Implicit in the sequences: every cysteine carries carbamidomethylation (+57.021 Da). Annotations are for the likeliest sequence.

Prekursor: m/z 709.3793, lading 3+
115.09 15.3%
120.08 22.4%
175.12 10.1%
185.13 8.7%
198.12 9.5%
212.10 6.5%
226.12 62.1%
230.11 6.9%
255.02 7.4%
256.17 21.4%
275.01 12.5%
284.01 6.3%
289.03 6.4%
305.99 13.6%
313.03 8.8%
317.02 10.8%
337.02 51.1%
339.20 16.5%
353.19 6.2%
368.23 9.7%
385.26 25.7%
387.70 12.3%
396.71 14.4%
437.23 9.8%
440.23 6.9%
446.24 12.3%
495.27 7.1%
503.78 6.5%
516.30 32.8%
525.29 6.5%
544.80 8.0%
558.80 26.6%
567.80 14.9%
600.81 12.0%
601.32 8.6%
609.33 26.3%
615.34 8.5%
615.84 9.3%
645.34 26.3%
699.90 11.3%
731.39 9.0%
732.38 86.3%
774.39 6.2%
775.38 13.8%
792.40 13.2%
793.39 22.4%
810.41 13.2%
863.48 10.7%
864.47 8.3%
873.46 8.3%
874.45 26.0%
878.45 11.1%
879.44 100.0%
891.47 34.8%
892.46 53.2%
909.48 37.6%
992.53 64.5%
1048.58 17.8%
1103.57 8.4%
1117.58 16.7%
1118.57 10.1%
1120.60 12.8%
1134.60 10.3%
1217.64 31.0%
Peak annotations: 120.08 -> immonium F | 175.12 -> y(1) | 198.12 -> int(PQ-CO) | 212.10 -> b(2)-H2O | 226.12 -> int(PQ) | 230.11 -> b(2) | 339.20 -> int(PQL) | 353.19 -> b(7)-H2O 2+ | 368.23 -> y(3)-NH3 | 385.26 -> y(3) | 396.71 -> b(8)-H2O 2+ | 440.23 -> y(7) 2+ | 446.24 -> b(9)-H2O 2+ | 503.78 -> b(10) 2+ | 516.30 -> y(4) | 558.80 -> b(11)-H2O 2+ | 567.80 -> b(11) 2+ | 600.81 -> y(10)-NH3 2+ | 609.33 -> y(10) 2+ | 615.34 -> b(12)-H2O 2+ | 615.84 -> b(12)-NH3 2+ | 645.34 -> y(5) | 732.38 -> y(6) | 792.40 -> b(8)-H2O | 793.39 -> b(8)-NH3 | 810.41 -> b(8) | 879.44 -> y(7) | 891.47 -> b(9)-H2O | 892.46 -> y(16) 2+ | 909.48 -> b(9) | 992.53 -> y(8) | 1103.57 -> y(9)-NH3 | 1117.58 -> b(11)-NH3 | 1120.60 -> y(9) | 1134.60 -> b(11) | 1217.64 -> y(10)
Peptide call: QTLVSHGSVPQLFSQ[+0.9840]MPIR
Confidence: 99%
PTMs: deamidation on Q15 | Chemical formula: C94H152N26O28S | Precursor mass error: +8.0 ppm | Matched intensity: 72% | Cleavages seen: 12 of 18 | Organism: Homo sapiens

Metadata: The sample was obtained from Homo sapiens. enzyme=trypsin. For these spectra the fragmentation method was HCD.